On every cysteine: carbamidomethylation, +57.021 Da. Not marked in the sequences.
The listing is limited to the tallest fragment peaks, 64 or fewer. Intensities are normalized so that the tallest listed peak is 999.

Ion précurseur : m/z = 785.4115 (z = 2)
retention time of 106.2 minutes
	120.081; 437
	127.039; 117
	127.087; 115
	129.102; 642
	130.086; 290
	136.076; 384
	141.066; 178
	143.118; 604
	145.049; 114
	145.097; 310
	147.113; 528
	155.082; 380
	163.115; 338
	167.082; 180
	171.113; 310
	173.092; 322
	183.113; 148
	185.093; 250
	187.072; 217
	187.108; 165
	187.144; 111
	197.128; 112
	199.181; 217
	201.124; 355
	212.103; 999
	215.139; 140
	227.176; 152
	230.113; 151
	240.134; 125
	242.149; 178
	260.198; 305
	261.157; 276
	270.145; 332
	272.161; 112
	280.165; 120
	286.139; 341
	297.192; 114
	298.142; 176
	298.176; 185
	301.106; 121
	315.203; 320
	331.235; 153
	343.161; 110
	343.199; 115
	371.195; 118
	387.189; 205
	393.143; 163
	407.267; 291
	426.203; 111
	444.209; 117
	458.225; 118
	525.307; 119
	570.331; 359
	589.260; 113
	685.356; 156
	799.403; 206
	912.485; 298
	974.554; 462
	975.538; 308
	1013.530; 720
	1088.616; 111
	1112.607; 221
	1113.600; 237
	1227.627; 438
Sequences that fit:
  ATGIDVTLNDYFIK - almost certain, 99%
Chemical formula: C72H112N16O23
Calculated monoisotopic mass: 1568.8086 Da
Error: -0.1 ppm
Intensity explained: 67%
Backbone bonds with an ion: 12 of 13
Observed mass: 1568.808 Da
Assigned peaks:
	120.081; 437 <F immonium>
	127.039; 117 <n/a>
	127.087; 115 <n/a>
	129.102; 642 <y1-H2O>
	130.086; 290 <y1-NH3>
	136.076; 384 <Y immonium>
	141.066; 178 <n/a>
	143.118; 604 <int. GI-CO>
	145.049; 114 <n/a>
	145.097; 310 <a2>
	147.113; 528 <y1>
	155.082; 380 <b2-H2O>
	163.115; 338 <n/a>
	167.082; 180 <n/a>
	171.113; 310 <int. GI>
	173.092; 322 <b2>
	183.113; 148 <int. VT-H2O>
	185.093; 250 <n/a>
	187.072; 217 <n/a>
	187.108; 165 <n/a>
	187.144; 111 <int. TL-CO>
	197.128; 112 <int. TL-H2O>
	199.181; 217 <n/a>
	201.124; 355 <int. VT>
	212.103; 999 <b3-H2O>
	215.139; 140 <int. TL>
	227.176; 152 <n/a>
	230.113; 151 <b3>
	240.134; 125 <n/a>
	242.149; 178 <n/a>
	260.198; 305 <y2>
	261.157; 276 <n/a>
	270.145; 332 <n/a>
	272.161; 112 <int. TGI>
	280.165; 120 <n/a>
	286.139; 341 <int. GID>
	297.192; 114 <n/a>
	298.142; 176 <n/a>
	298.176; 185 <n/a>
	301.106; 121 <n/a>
	315.203; 320 <a4>
	331.235; 153 <n/a>
	343.161; 110 <int. LND>
	343.199; 115 <b4>
	371.195; 118 <n/a>
	387.189; 205 <int. TGID>
	393.143; 163 <int. NDY>
	407.267; 291 <y3>
	426.203; 111 <n/a>
	444.209; 117 <int. TLND>
	458.225; 118 <b5>
	525.307; 119 <n/a>
	570.331; 359 <y4>
	589.260; 113 <n/a>
	685.356; 156 <y5>
	799.403; 206 <y6>
	912.485; 298 <y7>
	974.554; 462 <n/a>
	975.538; 308 <n/a>
	1013.530; 720 <y8>
	1088.616; 111 <n/a>
	1112.607; 221 <y9>
	1113.600; 237 <n/a>
	1227.627; 438 <y10>

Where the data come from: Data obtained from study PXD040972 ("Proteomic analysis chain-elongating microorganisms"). Conditions of this sample: organism: Clostridium kluyveri-dominated enrichment culture; material: cell pellet; medium: mineral medium. Digestion enzyme: trypsin. Mass spectrometer Q Exactive, fragmentation HCD.